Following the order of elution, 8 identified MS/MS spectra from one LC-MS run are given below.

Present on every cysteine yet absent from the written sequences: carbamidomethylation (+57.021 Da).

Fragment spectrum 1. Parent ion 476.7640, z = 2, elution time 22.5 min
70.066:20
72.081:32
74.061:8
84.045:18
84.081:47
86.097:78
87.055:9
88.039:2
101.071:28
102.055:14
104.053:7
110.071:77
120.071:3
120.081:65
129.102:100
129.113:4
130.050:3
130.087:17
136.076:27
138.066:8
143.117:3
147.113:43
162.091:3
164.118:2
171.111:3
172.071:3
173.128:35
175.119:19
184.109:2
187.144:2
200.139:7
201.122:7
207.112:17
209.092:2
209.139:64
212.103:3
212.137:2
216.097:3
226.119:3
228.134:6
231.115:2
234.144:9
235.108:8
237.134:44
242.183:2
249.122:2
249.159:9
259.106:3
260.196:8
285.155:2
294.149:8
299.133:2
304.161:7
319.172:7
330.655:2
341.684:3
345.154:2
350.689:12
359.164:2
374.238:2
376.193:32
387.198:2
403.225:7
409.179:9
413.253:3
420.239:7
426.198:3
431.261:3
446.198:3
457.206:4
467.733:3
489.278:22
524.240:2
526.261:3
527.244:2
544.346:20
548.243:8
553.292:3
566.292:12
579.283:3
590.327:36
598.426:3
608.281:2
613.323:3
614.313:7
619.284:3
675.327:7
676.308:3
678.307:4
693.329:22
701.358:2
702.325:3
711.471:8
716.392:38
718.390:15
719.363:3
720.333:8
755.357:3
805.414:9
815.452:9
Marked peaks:
147.113  y1 +K
260.196  y2 +I
374.238  y3 +N
431.261  y4 +G
544.346  y5 +L
716.392  y7 +GD
815.452  y8 +V
237.134  b2 +HV
409.179  b4 +GD
579.283  b6 +LG
693.329  b7 +N
129.102  y1-H2O
130.087  y1-NH3
413.253  y4-H2O
675.327  b7-H2O
676.308  b7-NH3
209.139  a2
285.155  int LGN
72.081  immonium V
84.081  immonium K-NH3
86.097  immonium L/I
87.055  immonium N
88.039  immonium D
110.071  immonium H
ID: HVGDLGNIK (99%)
Formula: C41H69N13O13 | Share of listed intensity explained: 50% | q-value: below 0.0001 | Order taken from the database: G3-D4

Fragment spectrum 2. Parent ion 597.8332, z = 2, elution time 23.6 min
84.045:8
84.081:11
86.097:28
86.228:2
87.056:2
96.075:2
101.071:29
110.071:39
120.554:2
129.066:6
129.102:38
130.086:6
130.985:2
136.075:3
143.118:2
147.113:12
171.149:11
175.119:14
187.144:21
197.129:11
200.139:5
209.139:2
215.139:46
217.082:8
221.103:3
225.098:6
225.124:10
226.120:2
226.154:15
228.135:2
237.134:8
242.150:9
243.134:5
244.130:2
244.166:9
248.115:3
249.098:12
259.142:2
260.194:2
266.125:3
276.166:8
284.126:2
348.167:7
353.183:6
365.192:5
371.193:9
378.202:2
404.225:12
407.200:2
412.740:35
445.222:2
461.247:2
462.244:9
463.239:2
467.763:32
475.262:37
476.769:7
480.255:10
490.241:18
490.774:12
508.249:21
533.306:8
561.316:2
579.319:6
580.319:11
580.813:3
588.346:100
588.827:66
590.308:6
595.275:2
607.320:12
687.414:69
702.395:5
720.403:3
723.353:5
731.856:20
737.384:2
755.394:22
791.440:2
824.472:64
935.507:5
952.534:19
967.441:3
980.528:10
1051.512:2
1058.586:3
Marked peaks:
175.119  y1 +R
276.166  y2 +T
404.225  y3 +Q
475.262  y4 +A
588.346  y5 +L
687.414  y6 +V
824.472  y7 +H
412.740  y7 2+
952.534  y8 +Q
476.769  y8 2+
533.306  y9 2+ +I
243.134  b2 +EI
371.193  b3 +Q
508.249  b4 +H
607.320  b5 +V
720.403  b6 +L
791.440  b7 +A
259.142  y2-NH3
935.507  y8-NH3
467.763  y8-H2O 2+
225.124  b2-H2O
353.183  b3-H2O
490.241  b4-H2O
702.395  b6-H2O
215.139  a2
480.255  a4
588.827  prec-H2O 2+
209.139  int HV-CO
237.134  int HV
242.150  int IQ
266.125  int QH
365.192  int QHV
84.045  immonium E-H2O
86.097  immonium L/I
101.071  immonium Q
110.071  immonium H
ID: EIQHVLAQTR (99%)
Formula: C51H87N17O16 | Share of listed intensity explained: 70% | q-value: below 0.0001 | Order taken from the database: none

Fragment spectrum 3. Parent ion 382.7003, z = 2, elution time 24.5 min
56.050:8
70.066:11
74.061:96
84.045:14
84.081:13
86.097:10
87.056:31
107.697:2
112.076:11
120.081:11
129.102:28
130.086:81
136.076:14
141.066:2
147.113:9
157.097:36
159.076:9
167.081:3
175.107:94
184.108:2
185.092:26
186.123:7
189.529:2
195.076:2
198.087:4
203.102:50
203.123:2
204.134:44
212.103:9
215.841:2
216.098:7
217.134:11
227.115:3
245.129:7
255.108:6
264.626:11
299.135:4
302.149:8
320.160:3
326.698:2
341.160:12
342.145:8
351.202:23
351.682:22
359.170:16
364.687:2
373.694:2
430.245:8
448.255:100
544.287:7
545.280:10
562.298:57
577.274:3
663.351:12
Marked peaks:
147.113  y1 +K
204.134  y2 +G
351.202  y3 +F
448.255  y4 +P
562.298  y5 +N
663.351  y6 +T
203.102  b2 +TT
129.102  y1-H2O
130.086  y1-NH3
186.123  y2-H2O
430.245  y4-H2O
185.092  b2-H2O
299.135  b3-H2O
74.061  a1
175.107  a2
373.694  prec-H2O 2+
184.108  int NP-CO
198.087  int TN-H2O
212.103  int NP
216.098  int TN
217.134  int PF-CO
245.129  int PF
302.149  int PFG
359.170  int NPF
70.066  immonium P
84.081  immonium K-NH3
87.056  immonium N
120.081  immonium F
ID: TTNPFGK (99%)
Formula: C34H53N9O11 | Share of listed intensity explained: 79% | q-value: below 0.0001 | Order taken from the database: none

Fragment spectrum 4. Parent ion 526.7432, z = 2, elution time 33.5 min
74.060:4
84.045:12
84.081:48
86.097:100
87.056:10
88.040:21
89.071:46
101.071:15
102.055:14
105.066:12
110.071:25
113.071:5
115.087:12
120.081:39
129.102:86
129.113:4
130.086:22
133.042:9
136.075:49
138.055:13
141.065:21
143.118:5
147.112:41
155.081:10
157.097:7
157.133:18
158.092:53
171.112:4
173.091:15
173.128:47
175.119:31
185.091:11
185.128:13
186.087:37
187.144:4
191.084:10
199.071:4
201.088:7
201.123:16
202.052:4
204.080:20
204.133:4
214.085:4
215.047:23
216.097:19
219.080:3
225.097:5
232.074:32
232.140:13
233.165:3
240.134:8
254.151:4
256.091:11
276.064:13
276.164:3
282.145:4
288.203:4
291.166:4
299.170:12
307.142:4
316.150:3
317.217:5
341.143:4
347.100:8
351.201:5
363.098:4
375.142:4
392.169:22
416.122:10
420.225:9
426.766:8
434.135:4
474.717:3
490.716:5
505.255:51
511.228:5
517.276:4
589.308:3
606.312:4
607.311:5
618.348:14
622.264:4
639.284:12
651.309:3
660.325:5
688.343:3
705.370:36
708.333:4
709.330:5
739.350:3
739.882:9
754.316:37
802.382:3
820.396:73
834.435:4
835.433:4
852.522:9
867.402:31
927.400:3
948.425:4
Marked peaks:
147.112  y1 +K
351.201  y3 +GF
511.228  y4 +C
639.284  y5 +Q
754.316  y6 +D
867.402  y7 +L
186.087  b2 +NA
299.170  b3 +L
129.102  y1-H2O
130.086  y1-NH3
622.264  y5-NH3
282.145  b3-NH3
87.056  a1
158.092  a2
84.045  immonium Q-NH3
84.081  immonium K-NH3
86.097  immonium L/I
88.040  immonium D
101.071  immonium Q
120.081  immonium F
133.042  immonium C(cam)
ID: NALDQCGFK (90%)
Formula: C44H69N13O15S | Share of listed intensity explained: 39% | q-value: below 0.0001 | Order taken from the database: N1-A2, G7-F8
Likely also present: ACDSILCGR (2+), giving y1 175.119, b2 232.074, y2 232.140, b3 347.100, y3 392.169, b4 434.135, y4 505.255, y6 705.370, y7 820.396

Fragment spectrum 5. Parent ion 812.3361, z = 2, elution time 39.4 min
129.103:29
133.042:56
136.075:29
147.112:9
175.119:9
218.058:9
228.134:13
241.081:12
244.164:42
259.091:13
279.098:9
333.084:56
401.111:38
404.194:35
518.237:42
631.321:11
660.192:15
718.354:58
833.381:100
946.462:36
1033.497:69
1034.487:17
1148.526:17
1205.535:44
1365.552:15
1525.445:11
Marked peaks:
147.112  y1 +K
244.164  y2 +P
404.194  y3 +C
518.237  y4 +N
631.321  y5 +L
718.354  y6 +S
833.381  y7 +D
946.462  y8 +L
1033.497  y9 +S
1148.526  y10 +D
1205.535  y11 +G
259.091  b2 +EE
129.103  y1-H2O
241.081  b2-H2O
401.111  b3-H2O
660.192  b6-H2O
218.058  int CG
228.134  int LN
333.084  int CGD
133.042  immonium C(cam)
ID: EECGDSLDSLNCPK (99%)
Formula: C63H102N18O28S2 | Share of listed intensity explained: 89% | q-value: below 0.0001 | Order taken from the database: none

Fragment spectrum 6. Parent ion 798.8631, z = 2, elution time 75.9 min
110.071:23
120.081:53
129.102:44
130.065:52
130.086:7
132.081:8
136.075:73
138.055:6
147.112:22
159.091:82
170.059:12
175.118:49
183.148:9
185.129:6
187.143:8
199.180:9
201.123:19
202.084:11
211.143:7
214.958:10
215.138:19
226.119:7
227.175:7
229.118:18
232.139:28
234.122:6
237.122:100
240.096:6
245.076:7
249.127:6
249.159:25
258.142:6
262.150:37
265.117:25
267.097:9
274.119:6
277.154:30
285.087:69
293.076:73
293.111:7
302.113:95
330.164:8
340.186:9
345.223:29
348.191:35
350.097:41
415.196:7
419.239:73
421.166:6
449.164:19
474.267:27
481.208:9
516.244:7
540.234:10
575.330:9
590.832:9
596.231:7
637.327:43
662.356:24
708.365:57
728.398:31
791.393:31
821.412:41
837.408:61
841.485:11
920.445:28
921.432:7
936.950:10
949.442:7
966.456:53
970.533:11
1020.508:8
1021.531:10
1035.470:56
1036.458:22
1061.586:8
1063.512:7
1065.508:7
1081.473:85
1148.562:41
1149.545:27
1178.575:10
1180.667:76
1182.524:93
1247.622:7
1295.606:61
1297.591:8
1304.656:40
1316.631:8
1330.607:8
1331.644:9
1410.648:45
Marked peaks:
175.118  y1 +R
232.139  y2 +G
345.223  y3 +L
474.267  y4 +E
637.327  y5 +Y
708.365  y6 +A
837.408  y7 +E
966.456  y8 +E
1081.473  y9 +D
1182.524  y10 +T
1295.606  y11 +L
302.113  b2 +WD
415.196  b3 +L
516.244  b4 +T
274.119  a2
330.164  int DLT
136.075  immonium Y
159.091  immonium W
ID: WDLTDEEAYELGR (99%)
Formula: C70H101N17O26 | Share of listed intensity explained: 35% | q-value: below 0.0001 | Order taken from the database: W1-D2

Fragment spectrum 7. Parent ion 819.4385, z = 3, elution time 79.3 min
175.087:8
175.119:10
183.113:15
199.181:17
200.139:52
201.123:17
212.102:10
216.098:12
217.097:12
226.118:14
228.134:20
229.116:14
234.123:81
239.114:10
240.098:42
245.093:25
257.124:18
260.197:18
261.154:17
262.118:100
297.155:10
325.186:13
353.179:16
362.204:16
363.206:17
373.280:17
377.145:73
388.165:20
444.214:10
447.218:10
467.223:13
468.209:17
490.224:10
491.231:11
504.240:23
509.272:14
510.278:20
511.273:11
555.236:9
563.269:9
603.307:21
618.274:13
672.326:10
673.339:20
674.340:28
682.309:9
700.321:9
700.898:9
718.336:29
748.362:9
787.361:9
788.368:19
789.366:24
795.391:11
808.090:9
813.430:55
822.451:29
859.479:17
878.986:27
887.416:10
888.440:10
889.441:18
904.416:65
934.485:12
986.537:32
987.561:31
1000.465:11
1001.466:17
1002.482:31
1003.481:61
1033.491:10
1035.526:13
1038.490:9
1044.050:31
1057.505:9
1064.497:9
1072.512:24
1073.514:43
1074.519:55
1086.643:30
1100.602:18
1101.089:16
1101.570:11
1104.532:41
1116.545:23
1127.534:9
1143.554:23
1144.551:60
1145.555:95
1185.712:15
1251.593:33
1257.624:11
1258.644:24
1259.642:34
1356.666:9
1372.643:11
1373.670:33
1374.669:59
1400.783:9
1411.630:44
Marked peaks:
260.197  y2 +LK
373.280  y3 +L
859.479  y7
987.561  y8 +K
1086.643  y9 +V
1185.712  y10 +V
1400.783  y12 +NT
700.898  y12 2+
822.451  y14 2+ +NE
878.986  y15 2+ +L
986.537  y17 2+ +SQ
1044.050  y18 2+ +D
1100.602  y19 2+ +L
257.124  b2 +QQ
700.321  b6
1035.526  y18-NH3 2+
239.114  b2-H2O
240.098  b2-NH3
353.179  b3-NH3
467.223  b4-H2O
468.209  b4-NH3
555.236  b5-NH3
682.309  b6-H2O
795.391  b7-H2O
1038.490  b9-H2O
1033.491  b18-H2O 2+
672.326  a6
813.430  prec-H2O 3+
ID: QQLDSQLNENTVVKEELDLLK (99%)
Formula: C105H178N28O39 | Share of listed intensity explained: 23% | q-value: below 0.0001 | Order taken from the database: S5-Q6, N8-E9, N10-T11, E15-D18, L20-K21

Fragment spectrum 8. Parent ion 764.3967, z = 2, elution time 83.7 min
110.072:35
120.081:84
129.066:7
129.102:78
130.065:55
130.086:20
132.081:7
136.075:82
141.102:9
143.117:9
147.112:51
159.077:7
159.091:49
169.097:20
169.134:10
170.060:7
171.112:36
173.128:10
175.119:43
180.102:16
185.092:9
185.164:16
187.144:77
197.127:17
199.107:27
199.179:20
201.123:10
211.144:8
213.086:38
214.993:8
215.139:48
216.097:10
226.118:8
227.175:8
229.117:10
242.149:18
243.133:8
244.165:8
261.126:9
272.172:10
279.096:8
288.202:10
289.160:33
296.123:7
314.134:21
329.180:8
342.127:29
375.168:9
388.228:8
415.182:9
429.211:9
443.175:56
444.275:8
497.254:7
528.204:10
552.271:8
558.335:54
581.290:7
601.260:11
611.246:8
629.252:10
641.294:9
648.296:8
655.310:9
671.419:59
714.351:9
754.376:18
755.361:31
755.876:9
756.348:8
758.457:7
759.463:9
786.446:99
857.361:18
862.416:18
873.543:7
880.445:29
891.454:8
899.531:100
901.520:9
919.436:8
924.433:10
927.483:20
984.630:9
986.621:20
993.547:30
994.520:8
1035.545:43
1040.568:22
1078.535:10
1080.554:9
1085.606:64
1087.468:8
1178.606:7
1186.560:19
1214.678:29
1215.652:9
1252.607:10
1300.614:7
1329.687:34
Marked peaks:
175.119  y1 +R
289.160  y3 +GG
388.228  y4 +V
558.335  y6 +GL
671.419  y7 +L
786.446  y8 +D
899.531  y9 +L
1085.606  y10 +W
1329.687  y12 +DE
199.107  b2 +TP
314.134  b3 +D
443.175  b4 +E
629.252  b5 +W
857.361  b7 +LD
296.123  b3-H2O
611.246  b5-H2O
171.112  a2
415.182  a4
601.260  a5
755.876  prec-NH3 2+
342.127  int PDE
429.211  int EWL
528.204  int PDEW
641.294  int PDEWL
159.091  immonium W
ID: TPDEWLDLGLVGGR (99%)
Formula: C68H106N18O22 | Share of listed intensity explained: 37% | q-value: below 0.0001 | Order taken from the database: T1-P2, G9-L10

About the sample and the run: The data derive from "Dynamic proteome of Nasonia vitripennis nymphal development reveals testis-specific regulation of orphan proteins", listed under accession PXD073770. The sample material stems from Nasonia vitripennis. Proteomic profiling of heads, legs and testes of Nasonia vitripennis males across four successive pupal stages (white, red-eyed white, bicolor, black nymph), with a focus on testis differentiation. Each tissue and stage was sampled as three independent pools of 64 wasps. Digest: trypsin. Mass spectrometer: Q Exactive HF.